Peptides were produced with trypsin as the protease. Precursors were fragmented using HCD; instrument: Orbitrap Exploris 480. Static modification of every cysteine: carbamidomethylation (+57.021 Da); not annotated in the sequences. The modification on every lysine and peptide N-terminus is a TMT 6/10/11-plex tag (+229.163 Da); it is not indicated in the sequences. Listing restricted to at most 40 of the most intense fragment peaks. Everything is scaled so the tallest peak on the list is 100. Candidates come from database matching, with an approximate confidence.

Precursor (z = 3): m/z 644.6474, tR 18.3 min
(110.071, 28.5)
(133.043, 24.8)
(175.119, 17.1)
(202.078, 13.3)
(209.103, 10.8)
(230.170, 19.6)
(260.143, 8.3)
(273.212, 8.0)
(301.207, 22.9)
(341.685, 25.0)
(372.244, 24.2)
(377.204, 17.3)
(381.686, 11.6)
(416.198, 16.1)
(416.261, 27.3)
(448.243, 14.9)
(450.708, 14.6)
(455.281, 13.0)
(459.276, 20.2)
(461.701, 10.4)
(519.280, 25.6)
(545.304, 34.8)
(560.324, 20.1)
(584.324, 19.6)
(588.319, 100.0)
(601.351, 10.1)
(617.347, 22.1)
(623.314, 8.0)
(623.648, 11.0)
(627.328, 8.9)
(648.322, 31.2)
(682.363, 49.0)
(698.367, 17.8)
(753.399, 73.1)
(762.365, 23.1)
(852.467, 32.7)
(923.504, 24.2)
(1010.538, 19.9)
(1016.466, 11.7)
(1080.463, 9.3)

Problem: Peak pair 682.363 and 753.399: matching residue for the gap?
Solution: The peaks are 71.036 apart, matching alanine (A) with residue mass 71.037.

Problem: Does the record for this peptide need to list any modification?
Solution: Yes, list oxidation on M1.

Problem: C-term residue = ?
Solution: R = arginine.

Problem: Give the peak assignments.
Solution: y1 (175.119), y4 (416.261), y5 (545.304), y6 (682.363), y6(2+) (341.685), y7 (753.399), y8 (852.467), y9 (923.504), y10 (1010.538), b1 (377.204), b2 (448.243), b3 (519.280), b4 (648.322), b5 (762.365), b8 (1080.463), b3-CH4SO (455.281), b4-CH4SO (584.324), b5-CH4SO (698.367), b8-CH4SO (1016.466), precursor-CH4SO(3+) (623.314), AH internal (209.103), immonium H (110.071), immonium C(cam) (133.043), whole tag (230.170), precursor-CH4SO(3+) M+1 (623.648)

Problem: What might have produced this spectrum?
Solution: M[Oxidation]AAENCSAVAHEAGLR
Assignment confidence: very strong

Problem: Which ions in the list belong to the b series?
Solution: b1, b2, b3, b4, b5 and b8.

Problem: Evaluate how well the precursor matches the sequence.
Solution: Error +0.6 ppm vs. calculated m/z 644.6470.

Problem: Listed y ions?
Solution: y1, y4, y5, y6, y7, y8, y9 and y10.

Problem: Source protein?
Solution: Small ribosomal subunit protein uS11 (rpsK, A0A1Z3W7K0, Chryseobacterium indologenes), residues 65 to 80; number of other genes with the same peptide: 1.